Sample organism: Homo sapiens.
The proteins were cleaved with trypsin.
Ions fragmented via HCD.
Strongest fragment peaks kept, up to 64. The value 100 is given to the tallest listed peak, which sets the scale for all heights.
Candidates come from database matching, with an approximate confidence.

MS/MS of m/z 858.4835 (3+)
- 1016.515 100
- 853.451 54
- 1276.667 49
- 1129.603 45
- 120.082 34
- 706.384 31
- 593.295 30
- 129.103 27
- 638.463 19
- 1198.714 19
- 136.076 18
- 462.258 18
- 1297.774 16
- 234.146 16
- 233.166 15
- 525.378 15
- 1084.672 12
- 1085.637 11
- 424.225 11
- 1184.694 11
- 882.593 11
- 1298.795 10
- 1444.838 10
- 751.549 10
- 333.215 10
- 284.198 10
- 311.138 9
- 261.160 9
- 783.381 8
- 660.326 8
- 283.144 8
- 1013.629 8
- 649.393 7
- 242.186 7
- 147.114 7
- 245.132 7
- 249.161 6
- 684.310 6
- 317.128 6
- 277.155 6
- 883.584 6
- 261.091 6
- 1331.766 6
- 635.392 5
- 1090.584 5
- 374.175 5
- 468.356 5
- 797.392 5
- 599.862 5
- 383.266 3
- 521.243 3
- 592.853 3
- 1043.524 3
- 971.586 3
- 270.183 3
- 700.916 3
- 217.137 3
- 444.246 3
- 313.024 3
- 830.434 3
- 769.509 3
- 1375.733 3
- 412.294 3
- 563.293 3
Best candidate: IKLLGILMMANVFIYFIMEVSK (99%)
Chemical formula: C123H201N25O28S3; Calculated mass: 2572.4235 Da; Mass error: +2.0 ppm; Explained intensity: 86%; Cleavages seen: 19 of 21; Protein match: N-acetyllactosaminide beta-1,3-N-acetylglucosaminyltransferase 2 (B3GNT2, Q9NY97); Position in protein: 8-29; Order not shown by the fragments: I1-K2
Peak annotations: 1016.515: y(8), 853.451: y(7), 1276.667: y(10), 1129.603: y(9), 120.082: immonium F, 706.384: y(6), 593.295: y(5), 129.103: y(1)-H2O, 638.463: b(6), 1198.714: b(11), 136.076: immonium Y, 462.258: y(4), 1297.774: b(12), 234.146: y(2), 233.166: int. FI-CO, 525.378: b(5), 1084.672: b(10), 424.225: int. FIY, 882.593: b(8), 1444.838: b(13), 751.549: b(7), 333.215: y(3), 284.198: int. LLG, 311.138: int. YF, 261.160: int. FI, 283.144: int. YF-CO, 1013.629: b(9), 649.393: b(12)(2+), 242.186: b(2), 147.114: y(1), 245.132: int. LM, 249.161: int. IY-CO, 317.128: int. MAN, 277.155: int. IY, 261.091: int. ME, 374.175: int. IME, 468.356: b(4), 599.862: b(11)(2+), 521.243: int. FIME, 217.137: int. LM-CO, 444.246: y(4)-H2O, 1375.733: y(11), 412.294: int. KLLG